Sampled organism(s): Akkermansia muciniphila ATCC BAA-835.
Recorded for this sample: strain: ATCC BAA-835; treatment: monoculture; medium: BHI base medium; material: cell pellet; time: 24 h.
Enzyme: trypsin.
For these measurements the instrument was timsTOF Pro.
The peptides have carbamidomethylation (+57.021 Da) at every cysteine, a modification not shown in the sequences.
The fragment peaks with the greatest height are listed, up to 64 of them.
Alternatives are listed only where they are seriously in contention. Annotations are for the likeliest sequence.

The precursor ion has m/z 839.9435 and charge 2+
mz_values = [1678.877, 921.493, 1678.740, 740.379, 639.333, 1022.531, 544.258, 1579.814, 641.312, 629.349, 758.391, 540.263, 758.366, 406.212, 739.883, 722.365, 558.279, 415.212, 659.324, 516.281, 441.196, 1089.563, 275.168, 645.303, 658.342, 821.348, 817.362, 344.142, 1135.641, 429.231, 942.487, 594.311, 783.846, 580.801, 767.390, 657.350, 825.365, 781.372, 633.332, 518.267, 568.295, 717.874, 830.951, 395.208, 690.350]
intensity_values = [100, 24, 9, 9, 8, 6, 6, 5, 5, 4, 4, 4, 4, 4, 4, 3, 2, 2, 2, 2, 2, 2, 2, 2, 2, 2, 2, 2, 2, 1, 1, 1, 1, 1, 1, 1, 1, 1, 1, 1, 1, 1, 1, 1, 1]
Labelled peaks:
275.168  y3
406.212  y4
921.493  y9
1022.531  y10
1135.641  y11
690.350  y13²⁺
739.883  y14²⁺
1579.814  y15
415.212  b4
544.258  b5
657.350  b6
758.391  b7
1089.563  b10
580.801  b11²⁺
639.333  b6-H2O
740.379  b7-H2O
629.349  a6
830.951  p-H2O²⁺
1678.877  p
344.142  internal-VDE
Putative peptide: VTVDEITPPHALMAGK
Estimated confidence: 99%
Also possible: -
Modifications: none
Theoretical neutral mass: 1677.8760 Da
Mass error: -2.1 ppm
Matched intensity: 78%
Protein match: Uncharacterized protein (Amuc_1127, B2UR68)